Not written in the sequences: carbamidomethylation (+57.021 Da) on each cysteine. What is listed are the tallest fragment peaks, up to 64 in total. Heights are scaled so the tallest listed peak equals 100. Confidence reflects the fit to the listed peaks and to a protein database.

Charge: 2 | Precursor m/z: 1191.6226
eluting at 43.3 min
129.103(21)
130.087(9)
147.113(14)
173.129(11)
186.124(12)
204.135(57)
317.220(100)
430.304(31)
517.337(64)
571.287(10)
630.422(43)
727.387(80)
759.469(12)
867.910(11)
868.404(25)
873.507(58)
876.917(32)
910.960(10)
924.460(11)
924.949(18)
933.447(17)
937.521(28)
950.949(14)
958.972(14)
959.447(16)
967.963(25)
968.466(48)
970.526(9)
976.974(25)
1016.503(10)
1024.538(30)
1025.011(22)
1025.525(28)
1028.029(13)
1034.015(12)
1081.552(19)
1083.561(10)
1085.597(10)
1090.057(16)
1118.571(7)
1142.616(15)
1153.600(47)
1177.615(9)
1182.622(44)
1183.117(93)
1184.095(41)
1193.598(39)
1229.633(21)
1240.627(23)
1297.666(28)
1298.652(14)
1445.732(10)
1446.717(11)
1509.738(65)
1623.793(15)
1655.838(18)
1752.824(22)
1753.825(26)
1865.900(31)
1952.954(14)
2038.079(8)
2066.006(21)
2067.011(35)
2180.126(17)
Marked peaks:
129.10  y1-H2O
130.09  y1-NH3
147.11  y1
173.13  a2
186.12  y2-H2O
204.14  y2
317.22  y3
430.30  y4
517.34  y5
571.29  b5
630.42  y6
727.39  b6
759.47  y7
867.91  b16-H2O²⁺
868.40  b16-NH3²⁺
873.51  y8
876.92  b16²⁺
924.46  b17-H2O²⁺
924.95  b17-NH3²⁺
933.45  b17²⁺
937.52  b8
967.96  b18-H2O²⁺
968.47  b18-NH3²⁺
970.53  y18²⁺
976.97  b18²⁺
1024.54  b9
1025.01  b19-NH3²⁺
1081.55  b20-NH3²⁺
1085.60  y10
1090.06  b20²⁺
1118.57  b21²⁺
1142.62  y11
1153.60  b10
1182.62  precursor-H2O²⁺
1183.12  precursor-NH3²⁺
1229.63  y12
1240.63  b11
1297.67  b12
1445.73  y14
1509.74  b14
1623.79  b15
1655.84  y16
1752.82  b16
1753.83  b16 13C
1865.90  b17
1952.95  b18
2066.01  b19
2067.01  b19 13C
Top candidate: SLQNQRPLSESGPDNELSILGK
ID confidence: 99%
PTMs: none | Calculated mass: 2381.2187 Da | Share of listed intensity explained: 84% | Bond coverage: 16 of 21 | Source protein: E3 ubiquitin-protein ligase RNF135 (RNF135, Q8IUD6) | Residues: 151-172 | Protein's organism: Homo sapiens

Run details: Source organism: Homo sapiens. Proteolysis was carried out with trypsin. Fragmentation mode: HCD.